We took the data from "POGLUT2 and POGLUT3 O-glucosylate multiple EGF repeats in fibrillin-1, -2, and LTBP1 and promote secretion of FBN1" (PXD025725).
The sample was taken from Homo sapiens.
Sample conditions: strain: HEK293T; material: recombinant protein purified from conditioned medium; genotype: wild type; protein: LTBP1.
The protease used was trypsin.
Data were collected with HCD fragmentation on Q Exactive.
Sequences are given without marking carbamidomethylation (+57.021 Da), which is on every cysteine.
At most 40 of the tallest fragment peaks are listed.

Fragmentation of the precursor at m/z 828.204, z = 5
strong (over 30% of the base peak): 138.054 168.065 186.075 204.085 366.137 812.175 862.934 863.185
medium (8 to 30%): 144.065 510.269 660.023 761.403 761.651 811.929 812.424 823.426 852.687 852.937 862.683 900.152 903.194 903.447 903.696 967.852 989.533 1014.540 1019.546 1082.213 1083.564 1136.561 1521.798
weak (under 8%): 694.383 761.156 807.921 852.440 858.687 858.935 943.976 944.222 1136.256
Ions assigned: none
Peptide matches: not identified